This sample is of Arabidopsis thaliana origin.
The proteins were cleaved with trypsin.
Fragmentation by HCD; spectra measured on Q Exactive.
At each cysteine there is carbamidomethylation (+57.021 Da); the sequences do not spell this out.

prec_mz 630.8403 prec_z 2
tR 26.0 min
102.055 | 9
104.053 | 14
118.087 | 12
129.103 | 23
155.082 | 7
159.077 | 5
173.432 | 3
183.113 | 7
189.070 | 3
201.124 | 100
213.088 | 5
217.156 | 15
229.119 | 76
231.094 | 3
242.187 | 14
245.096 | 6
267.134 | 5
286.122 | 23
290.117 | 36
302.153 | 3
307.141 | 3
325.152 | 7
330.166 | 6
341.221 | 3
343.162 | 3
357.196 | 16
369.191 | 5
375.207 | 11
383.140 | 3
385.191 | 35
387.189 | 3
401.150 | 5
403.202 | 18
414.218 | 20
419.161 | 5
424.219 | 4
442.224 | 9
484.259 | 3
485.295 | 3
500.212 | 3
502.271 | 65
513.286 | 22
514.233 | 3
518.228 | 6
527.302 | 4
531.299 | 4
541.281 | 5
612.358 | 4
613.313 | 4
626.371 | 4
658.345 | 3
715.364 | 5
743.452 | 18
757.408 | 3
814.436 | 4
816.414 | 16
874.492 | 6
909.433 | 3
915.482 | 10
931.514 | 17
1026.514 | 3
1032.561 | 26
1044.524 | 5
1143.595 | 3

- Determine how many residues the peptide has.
  12 amino acid residues.

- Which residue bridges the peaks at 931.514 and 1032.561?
  The gap is 101.047, which matches threonine (T), residue mass 101.048.

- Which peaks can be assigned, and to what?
  118.09: y1, 217.16: y2, 502.27: y5, 743.45: y7, 874.49: y8, 931.51: y9, 1032.56: y10, 229.12: b2, 330.17: b3, 387.19: b4, 518.23: b5, 1044.52: b10, 1143.60: b11, 1026.51: b10-H2O, 201.12: a2, 155.08: int. PG, 159.08: int. TG, 189.07: int. GM, 242.19: int. IK, 286.12: int. PGM, 290.12: int. TGM, 302.15: int. GMI, 385.19: int. PGMV, 403.20: int. TGMI, 414.22: int. KPGM, 419.16: int. ETGM, 102.06: Imm-E, 104.05: Imm-M

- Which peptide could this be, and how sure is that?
  VETGMIKPGMVV
P(correct): 99%

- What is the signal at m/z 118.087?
  Ion y1 is the peak at m/z 118.087: the last residue (V), charge 1+.

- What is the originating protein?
  Elongation factor 1-alpha 1 (A1, P0DH99), residues 255 to 266 (shared; other genes: 1).

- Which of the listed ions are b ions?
  b2, b3, b4, b5, b10 and b11.